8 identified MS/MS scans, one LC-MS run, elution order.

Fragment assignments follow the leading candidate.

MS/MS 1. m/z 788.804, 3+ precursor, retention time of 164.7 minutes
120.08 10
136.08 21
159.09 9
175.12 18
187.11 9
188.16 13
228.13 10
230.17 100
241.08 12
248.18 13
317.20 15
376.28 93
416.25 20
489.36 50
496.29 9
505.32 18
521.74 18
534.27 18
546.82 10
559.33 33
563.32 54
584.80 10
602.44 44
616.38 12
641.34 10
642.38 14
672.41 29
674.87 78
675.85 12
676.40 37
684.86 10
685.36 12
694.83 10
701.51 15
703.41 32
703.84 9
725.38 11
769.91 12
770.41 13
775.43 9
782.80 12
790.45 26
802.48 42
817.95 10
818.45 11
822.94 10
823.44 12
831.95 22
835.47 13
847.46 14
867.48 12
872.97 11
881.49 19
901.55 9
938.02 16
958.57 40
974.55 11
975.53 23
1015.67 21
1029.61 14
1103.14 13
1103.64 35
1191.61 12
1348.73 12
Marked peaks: 376.28 is y1 +K[TMT6plex], 489.36 is y2 +L, 602.44 is y3 +L, 701.51 is y4 +V, 1015.67 is y7 +LNS, 317.20 is b1 +[TMT6plex]-S, 559.33 is b3 +LE, 672.41 is b4 +L, 835.47 is b5 +Y, 496.29 is b6^2 +R, 1348.73 is b9 +ELD, 674.87 is b9^2, 831.95 is b12^2 +LNS, 881.49 is b13^2 +V, 938.02 is b14^2 +L, 974.55 is b6-NH3, 822.94 is b12-H2O^2, 823.44 is b12-NH3^2, 872.97 is b13-NH3^2, 782.80 is parent-NH3^3, 187.11 is int. SV, 228.13 is int. LN, 136.08 is imm Y, 230.17 is cleaved tag
Call: [TMT6plex]-SLELYRELDLNSVLLK[TMT6plex] via the M+1 peak (confidence 0.99)

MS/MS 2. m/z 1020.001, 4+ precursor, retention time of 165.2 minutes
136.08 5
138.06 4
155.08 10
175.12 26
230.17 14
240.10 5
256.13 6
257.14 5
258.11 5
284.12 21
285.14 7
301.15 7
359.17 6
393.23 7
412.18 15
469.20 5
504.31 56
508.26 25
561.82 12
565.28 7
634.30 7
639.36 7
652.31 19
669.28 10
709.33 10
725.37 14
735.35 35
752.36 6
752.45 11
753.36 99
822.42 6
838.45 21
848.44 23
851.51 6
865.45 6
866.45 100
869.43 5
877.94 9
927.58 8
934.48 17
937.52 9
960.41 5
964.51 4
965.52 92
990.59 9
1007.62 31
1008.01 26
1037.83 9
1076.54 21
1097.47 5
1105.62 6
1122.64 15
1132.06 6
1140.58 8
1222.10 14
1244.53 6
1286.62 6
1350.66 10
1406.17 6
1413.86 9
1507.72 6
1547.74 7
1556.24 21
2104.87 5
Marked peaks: 175.12 is y1 +R, 639.36 is y5, 752.45 is y6 +L, 1007.62 is y8 +VR, 504.31 is y8^2, 1122.64 is y9 +D, 561.82 is y9^2, 877.94 is y14^2, 934.48 is y15^2 +I, 1008.01 is y16^2 +F, 1076.54 is y17^2 +H, 1140.58 is y18^2 +Q, 1222.10 is y19^2 +Y, 1286.62 is y20^2 +E, 1350.66 is y22^2 +GA, 1507.72 is y25^2 +GEQ, 1556.24 is y26^2 +P, 1037.83 is y26^3, 393.23 is b1 +[TMT6plex]-Y, 508.26 is b2 +D, 565.28 is b3 +G, 652.31 is b4 +S, 753.36 is b5 +T, 866.45 is b6 +I, 965.52 is b7 +V, 990.59 is y8-NH3, 1105.62 is y9-NH3, 869.43 is y14-NH3^2, 1132.06 is y18-NH3^2, 1406.17 is y23-NH3^2, 1547.74 is y26-NH3^2, 634.30 is b4-H2O, 735.35 is b5-H2O, 848.44 is b6-H2O, 725.37 is a5, 838.45 is a6, 937.52 is a7, 155.08 is int. PG, 240.10 is int. EQ-H2O, 257.14 is int. HF-CO, 258.11 is int. EQ, 284.12 is int. PGE, 285.14 is int. HF, 412.18 is int. PGEQ, 469.20 is int. PGEQG, 136.08 is imm Y, 230.17 is cleaved tag
Call: [TMT6plex]-YDGSTIVPGEQGAEYQHFIQQC[Carbamidomethyl]TDDVRLFAFVR via the M+1 peak (confidence 0.99)

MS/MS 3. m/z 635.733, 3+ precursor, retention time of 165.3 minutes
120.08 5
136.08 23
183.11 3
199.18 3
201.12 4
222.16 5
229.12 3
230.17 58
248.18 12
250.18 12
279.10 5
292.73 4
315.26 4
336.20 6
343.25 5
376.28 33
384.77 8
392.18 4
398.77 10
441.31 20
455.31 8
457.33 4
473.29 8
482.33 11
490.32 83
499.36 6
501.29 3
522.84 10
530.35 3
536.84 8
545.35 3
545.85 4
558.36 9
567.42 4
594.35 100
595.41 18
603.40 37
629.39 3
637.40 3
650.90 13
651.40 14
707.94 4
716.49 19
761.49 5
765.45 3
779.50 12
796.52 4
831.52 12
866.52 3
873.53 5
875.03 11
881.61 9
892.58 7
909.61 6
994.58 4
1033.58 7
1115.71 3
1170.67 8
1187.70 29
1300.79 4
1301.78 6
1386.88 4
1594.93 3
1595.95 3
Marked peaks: 376.28 is y1 +K[TMT6plex], 490.32 is y2 +N, 603.40 is y3 +I, 716.49 is y4 +L, 831.52 is y5 +D, 994.58 is y6 +Y, 343.25 is b1 +[TMT6plex]-I, 499.36 is b2 +R, 250.18 is b2^2, 796.52 is b5 +LPS, 398.77 is b5^2, 909.61 is b6 +L, 455.31 is b6^2, 536.84 is b7^2 +Y, 1187.70 is b8 +D, 594.35 is b8^2, 1300.79 is b9 +L, 650.90 is b9^2, 473.29 is y2-NH3, 482.33 is b2-NH3, 595.41 is b3-NH3, 779.50 is b5-NH3, 892.58 is b6-NH3, 1170.67 is b8-NH3, 315.26 is a1, 881.61 is a6, 629.39 is parent-NH3^3, 183.11 is int. SL-H2O, 201.12 is int. SL, 229.12 is int. DL, 279.10 is int. YD, 392.18 is int. LYD, 136.08 is imm Y, 230.17 is cleaved tag, 651.40 is b9^2 iso1, 1301.78 is b9 iso1
Call: [TMT6plex]-IRLPSLYDLINK[TMT6plex] via the M+2 peak (confidence 0.99)

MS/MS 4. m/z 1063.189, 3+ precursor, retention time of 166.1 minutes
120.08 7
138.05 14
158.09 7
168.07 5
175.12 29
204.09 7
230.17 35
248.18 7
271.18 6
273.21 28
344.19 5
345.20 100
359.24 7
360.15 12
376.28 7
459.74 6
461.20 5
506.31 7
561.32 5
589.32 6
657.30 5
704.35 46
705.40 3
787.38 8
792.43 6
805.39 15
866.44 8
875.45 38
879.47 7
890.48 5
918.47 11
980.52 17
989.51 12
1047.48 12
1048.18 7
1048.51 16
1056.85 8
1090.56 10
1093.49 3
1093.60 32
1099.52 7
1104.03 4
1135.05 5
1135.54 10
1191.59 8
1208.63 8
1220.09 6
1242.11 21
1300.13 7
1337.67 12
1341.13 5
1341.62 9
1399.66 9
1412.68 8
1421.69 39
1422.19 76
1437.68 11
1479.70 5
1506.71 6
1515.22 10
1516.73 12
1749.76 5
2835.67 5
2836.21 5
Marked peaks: 175.12 is y1 +R, 359.24 is y3 +AL, 506.31 is y4 +F, 705.40 is y6 +AQ, 792.43 is y7 +S, 879.47 is y8 +S, 980.52 is y9 +T, 1093.60 is y10 +I, 1208.63 is y11 +D, 1337.67 is y12 +E, 875.45 is y15^2 +QQR, 1099.52 is y19^2, 1135.05 is y20^2 +A, 1191.59 is y21^2 +L, 1242.11 is y22^2 +T, 1421.69 is y25^2 +PFD, 345.20 is b1 +[TMT6plex]-D, 589.32 is b3 +PF, 704.35 is b4 +D, 805.39 is b5 +T, 918.47 is b6 +L, 989.51 is b7 +A, 1090.56 is b8 +T, 1437.68 is b11 +MTD, 1047.48 is b16^2, 1104.03 is b17^2 +I, 1341.13 is b22^2, 1506.71 is b25^2 +FAL, 158.09 is y1-NH3, 271.18 is y2-NH3, 866.44 is y15-H2O^2, 1412.68 is y25-H2O^2, 787.38 is b5-H2O, 561.32 is a3, 890.48 is a6, 1056.85 is parent-H2O^3, 360.15 is int. PFD, 461.20 is int. PFDT, 120.08 is imm F, 230.17 is cleaved tag, 1135.54 is y20^2 iso1, 1422.19 is y25^2 iso1
Call: [TMT6plex]-DPFDTLATMTDQQREDITSSAQFALR via the M+1 peak (confidence 0.99)

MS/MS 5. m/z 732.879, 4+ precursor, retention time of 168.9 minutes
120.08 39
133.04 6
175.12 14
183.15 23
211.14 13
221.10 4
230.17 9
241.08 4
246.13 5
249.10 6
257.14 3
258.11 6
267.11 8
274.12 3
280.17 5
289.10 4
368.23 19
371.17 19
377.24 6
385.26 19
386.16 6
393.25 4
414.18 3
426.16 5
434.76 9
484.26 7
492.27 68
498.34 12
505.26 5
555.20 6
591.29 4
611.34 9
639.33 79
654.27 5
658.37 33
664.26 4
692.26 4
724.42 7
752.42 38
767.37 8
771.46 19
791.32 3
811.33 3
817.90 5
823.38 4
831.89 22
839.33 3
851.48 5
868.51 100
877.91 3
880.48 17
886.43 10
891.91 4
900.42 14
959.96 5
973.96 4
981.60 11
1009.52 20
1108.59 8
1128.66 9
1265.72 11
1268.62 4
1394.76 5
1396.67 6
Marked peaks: 175.12 is y1 +R, 385.26 is y3 +PI, 498.34 is y4 +L, 658.37 is y5 +C[Carbamidomethyl], 771.46 is y6 +L, 868.51 is y7 +P, 434.76 is y7^2, 981.60 is y8 +I, 1128.66 is y9 +F, 1265.72 is y10 +H, 1394.76 is y11 +E, 377.24 is b1 +[TMT6plex]-F, 492.27 is b2 +D, 639.33 is b3 +F, 752.42 is b4 +L, 880.48 is b5 +Q, 1009.52 is b6 +E, 1108.59 is b7 +V, 1268.62 is b8 +C[Carbamidomethyl], 767.37 is b10^2 +QH, 831.89 is b11^2 +E, 900.42 is b12^2 +H, 973.96 is b13^2 +F, 368.23 is y3-NH3, 851.48 is y7-NH3, 823.38 is b11-NH3^2, 891.91 is b12-NH3^2, 611.34 is a3, 724.42 is a4, 183.15 is int. IP-CO, 211.14 is int. IP, 246.13 is int. LC[Carbamidomethyl]-CO, 249.10 is int. HE-H2O, 258.11 is int. QE, 267.11 is int. HE, 274.12 is int. LC[Carbamidomethyl], 289.10 is int. C[Carbamidomethyl]Q, 371.17 is int. PLC[Carbamidomethyl], 414.18 is int. EHF, 426.16 is int. C[Carbamidomethyl]QH, 484.26 is int. IPLC[Carbamidomethyl], 555.20 is int. C[Carbamidomethyl]QHE, 120.08 is imm F, 133.04 is imm C(cam), 230.17 is cleaved tag
Call: [TMT6plex]-FDFLQEVC[Carbamidomethyl]QHEHFIPLC[Carbamidomethyl]LPIR via the M+1 peak (confidence 0.99)

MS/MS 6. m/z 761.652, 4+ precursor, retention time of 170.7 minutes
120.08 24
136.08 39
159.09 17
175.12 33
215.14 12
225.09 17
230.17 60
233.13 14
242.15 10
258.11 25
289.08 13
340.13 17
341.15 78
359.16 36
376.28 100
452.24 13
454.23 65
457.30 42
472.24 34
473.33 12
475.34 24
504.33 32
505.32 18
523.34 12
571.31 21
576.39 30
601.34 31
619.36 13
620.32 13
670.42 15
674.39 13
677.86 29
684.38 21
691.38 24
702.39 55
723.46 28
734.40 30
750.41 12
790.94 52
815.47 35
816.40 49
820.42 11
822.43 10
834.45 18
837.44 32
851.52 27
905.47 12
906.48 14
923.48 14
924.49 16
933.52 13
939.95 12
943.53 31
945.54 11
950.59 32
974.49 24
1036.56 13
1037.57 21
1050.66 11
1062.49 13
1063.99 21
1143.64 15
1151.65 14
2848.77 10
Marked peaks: 376.28 is y1 +K[TMT6plex], 504.33 is y3 +GA, 619.36 is y4 +D, 750.41 is y5 +M, 837.44 is y6 +S, 974.49 is y7 +H, 601.34 is b3 +[TMT6plex]-ELE, 702.39 is b4 +T, 815.47 is b5 +L, 943.53 is b6 +Q, 684.38 is b4-H2O, 674.39 is a4, 472.24 is int. ETLQ, 230.17 is cleaved tag
Call: [TMT6plex]-ELETLQQTVEELQAQVHSMDGAK[TMT6plex] via the M+1 peak (confidence 0.85)

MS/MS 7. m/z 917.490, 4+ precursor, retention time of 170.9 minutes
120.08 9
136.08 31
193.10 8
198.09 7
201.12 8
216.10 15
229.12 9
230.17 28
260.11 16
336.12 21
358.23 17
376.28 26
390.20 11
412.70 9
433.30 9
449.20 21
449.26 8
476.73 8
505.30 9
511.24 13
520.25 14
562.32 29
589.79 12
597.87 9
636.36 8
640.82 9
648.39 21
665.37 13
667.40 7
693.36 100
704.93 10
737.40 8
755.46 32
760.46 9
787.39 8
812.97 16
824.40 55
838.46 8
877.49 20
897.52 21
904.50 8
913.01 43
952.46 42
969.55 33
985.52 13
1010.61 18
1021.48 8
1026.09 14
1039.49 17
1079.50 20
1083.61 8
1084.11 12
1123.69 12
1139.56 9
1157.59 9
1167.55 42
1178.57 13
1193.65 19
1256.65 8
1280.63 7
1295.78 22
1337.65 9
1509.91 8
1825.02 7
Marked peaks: 376.28 is y1 +K[TMT6plex], 760.46 is y4 +NNR, 897.52 is y5 +H, 449.26 is y5^2, 1010.61 is y6 +L, 1123.69 is y7 +L, 597.87 is y8^2 +A, 1295.78 is y9 +T, 648.39 is y9^2, 704.93 is y10^2 +I, 1509.91 is y11 +T, 755.46 is y11^2, 812.97 is y12^2 +D, 877.49 is y13^2 +E, 1825.02 is y14 +A, 913.01 is y14^2, 969.55 is y15^2 +L, 1026.09 is y16^2 +I, 1083.61 is y17^2 +D, 1193.65 is y19^2 +GY, 358.23 is b1 +[TMT6plex]-Q, 505.30 is b2 +F, 562.32 is b3 +G, 693.36 is b4 +M, 824.40 is b5 +M, 952.46 is b6 +Q, 1039.49 is b7 +S, 1167.55 is b8 +Q, 1280.63 is b9 +I, 1337.65 is b10 +G, 904.50 is y14-NH3^2, 1021.48 is b7-H2O, 665.37 is a4, 1139.56 is a8, 198.09 is int. QS-H2O, 201.12 is int. DI-CO, 216.10 is int. QS, 229.12 is int. DI, 260.11 is int. MQ, 336.12 is int. GYD, 449.20 is int. IGYD, 120.08 is imm F, 136.08 is imm Y, 230.17 is cleaved tag, 1084.11 is y17^2 iso1
Call: [TMT6plex]-QFGMMQSQIGYDILAEDTITALLHNNRK[TMT6plex] via the M+1 peak (confidence 0.99)

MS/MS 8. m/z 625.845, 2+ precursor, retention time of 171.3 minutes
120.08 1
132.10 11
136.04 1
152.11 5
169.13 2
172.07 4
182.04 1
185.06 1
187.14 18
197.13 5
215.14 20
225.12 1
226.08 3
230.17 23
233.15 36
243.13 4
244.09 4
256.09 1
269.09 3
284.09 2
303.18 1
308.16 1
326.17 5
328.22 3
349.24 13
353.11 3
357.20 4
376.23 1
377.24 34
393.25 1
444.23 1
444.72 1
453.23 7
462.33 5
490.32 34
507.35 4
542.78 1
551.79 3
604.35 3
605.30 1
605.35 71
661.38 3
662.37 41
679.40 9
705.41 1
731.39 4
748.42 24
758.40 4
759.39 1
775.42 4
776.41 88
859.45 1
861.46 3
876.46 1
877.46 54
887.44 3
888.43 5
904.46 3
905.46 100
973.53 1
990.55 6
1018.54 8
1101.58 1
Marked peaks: 132.10 is y1 +L, 233.15 is y2 +T, 377.24 is b1 +[TMT6plex]-F, 490.32 is b2 +L, 605.35 is b3 +D, 662.37 is b4 +G, 776.41 is b5 +N, 905.46 is b6 +E, 1018.54 is b7 +L, 215.14 is y2-H2O, 328.22 is y3-H2O, 758.40 is b5-H2O, 887.44 is b6-H2O, 888.43 is b6-NH3, 1101.58 is b8-H2O, 349.24 is a1, 462.33 is a2, 748.42 is a5, 877.46 is a6, 990.55 is a7, 172.07 is int. GN, 225.12 is int. EL-H2O, 226.08 is int. NE-H2O, 243.13 is int. EL, 244.09 is int. NE, 120.08 is imm F, 230.17 is cleaved tag
Call: [TMT6plex]-FLDGNELTL (confidence 0.99)

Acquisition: Origin (species): Homo sapiens. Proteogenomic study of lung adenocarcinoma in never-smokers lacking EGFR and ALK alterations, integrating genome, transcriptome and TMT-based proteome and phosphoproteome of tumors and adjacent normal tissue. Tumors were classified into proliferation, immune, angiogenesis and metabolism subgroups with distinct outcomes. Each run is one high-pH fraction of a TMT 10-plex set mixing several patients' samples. Recorded for this sample: material: lung tissue; clinical group: never-smoker lung adenocarcinoma without EGFR or ALK alteration; extract: tryptic peptides, high-pH reversed-phase fraction, global proteome; fraction: 10. The digesting enzyme was trypsin. Acquisition details: instrument Q Exactive, fragmentation HCD.